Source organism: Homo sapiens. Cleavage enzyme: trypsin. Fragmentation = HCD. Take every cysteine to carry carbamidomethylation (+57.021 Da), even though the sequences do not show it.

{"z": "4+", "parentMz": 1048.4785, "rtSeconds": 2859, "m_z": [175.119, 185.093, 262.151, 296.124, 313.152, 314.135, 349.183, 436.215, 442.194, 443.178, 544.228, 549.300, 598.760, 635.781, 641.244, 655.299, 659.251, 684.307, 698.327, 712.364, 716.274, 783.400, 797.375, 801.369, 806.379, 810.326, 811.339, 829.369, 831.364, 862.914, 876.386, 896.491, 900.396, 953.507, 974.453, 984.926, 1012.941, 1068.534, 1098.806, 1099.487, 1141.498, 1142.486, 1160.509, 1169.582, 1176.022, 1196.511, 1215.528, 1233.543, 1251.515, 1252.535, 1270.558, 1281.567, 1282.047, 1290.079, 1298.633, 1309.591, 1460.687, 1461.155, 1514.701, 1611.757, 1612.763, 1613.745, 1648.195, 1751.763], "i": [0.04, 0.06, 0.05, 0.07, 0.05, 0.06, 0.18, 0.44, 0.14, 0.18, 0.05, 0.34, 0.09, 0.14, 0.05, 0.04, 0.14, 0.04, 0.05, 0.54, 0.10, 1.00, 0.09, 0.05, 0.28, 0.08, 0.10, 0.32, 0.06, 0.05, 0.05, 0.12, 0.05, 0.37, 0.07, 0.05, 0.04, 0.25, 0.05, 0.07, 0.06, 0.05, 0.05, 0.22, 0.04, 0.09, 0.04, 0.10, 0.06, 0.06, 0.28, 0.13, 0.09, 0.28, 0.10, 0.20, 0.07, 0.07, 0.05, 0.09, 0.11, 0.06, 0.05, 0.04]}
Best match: KHMDSVMPSQEPPVDDKNEDADLPSEETDGIAYISSSR at M+1
Estimated probability: 90%
PTMs: none; Chemical formula: C174H273N47O69S2; Theoretical neutral mass: 4188.8740 Da; Protein's organism: Homo sapiens; Observed mass: 4189.885 Da (M+1 peak); Order not shown by the fragments: K1-V6, P8-E11, P13-V14, D15-A21, S25-E26
Fragment annotation: y7 783.40, y6 712.36, y4 436.22, y9 953.51, y5 549.30, b7 829.37, b11 1270.56, b23^2+ 1290.08, y15^2+ 806.38, y10 1068.53, y11 1169.58, y3 349.18, int. PSEE 443.18, int. PSQE 442.19, b11^2+ 635.78, int. PSEETD 659.25, b23-17^2+ 1281.57, y8 896.49, y15 iso1 1612.76, b22^2+ 1233.54, y12 1298.63, y15-18^2+ 797.38, y15 1611.76, int. PSE-18 296.12, y27^2+ 1460.69, b15-17^2+ 831.36, b11-18 1252.54, int. PSE 314.14, int. PS 185.09, b6 698.33, int. PSEET 544.23, y2 262.15, b30^3+ 1098.81, y24^3+ 876.39, y16^2+ 862.91, int. PSQ 313.15, y14 1514.70, b21^2+ 1176.02, b12^2+ 684.31, y1 175.12